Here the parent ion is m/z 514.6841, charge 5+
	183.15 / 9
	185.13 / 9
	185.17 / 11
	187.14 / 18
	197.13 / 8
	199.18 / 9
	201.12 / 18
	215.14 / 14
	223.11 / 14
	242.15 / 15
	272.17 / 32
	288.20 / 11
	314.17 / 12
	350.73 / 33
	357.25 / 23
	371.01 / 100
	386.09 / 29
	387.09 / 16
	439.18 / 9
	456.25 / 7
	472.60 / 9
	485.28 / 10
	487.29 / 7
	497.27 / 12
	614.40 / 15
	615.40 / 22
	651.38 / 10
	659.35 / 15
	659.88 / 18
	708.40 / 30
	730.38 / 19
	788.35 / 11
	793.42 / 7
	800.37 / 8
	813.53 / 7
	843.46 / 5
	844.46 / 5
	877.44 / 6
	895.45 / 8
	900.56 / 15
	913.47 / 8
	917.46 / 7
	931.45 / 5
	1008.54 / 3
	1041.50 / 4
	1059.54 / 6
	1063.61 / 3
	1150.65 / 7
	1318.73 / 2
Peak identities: 357.25: y3+, 813.53: y8+, 900.56: y9+, 1063.61: y10+, 1150.65: y11+, 1318.73: y13+, 659.88: y13++, 708.40: y14++, 472.60: y14+++, 800.37: b7+, 913.47: b8+, 895.45: b8-H2O+, 1008.54: b9-H2O+
Suggested sequence: EKENTPTILQPPASYSGTVAKPLK
Match probability: 90%
Precursor error: +1.6 ppm | Bonds covered: 9 of 23 | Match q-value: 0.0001 | From protein: Kinesin-like protein KIF22 (Kif22, Q3V300) | Protein positions: 501-524 | Precursor neutral mass: 2568.384 Da | Stretches of unproven order: E1-T7, L9-Q10, P12-A13, G17-K21, P22-K24

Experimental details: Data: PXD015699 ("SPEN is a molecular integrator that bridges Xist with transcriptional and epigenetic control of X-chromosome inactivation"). Sample: Mus musculus. Sample details: material: nuclear extract; extract: GFP-trap immunoprecipitate. enzyme=trypsin. Acquisition details: instrument Q Exactive HF-X, fragmentation HCD.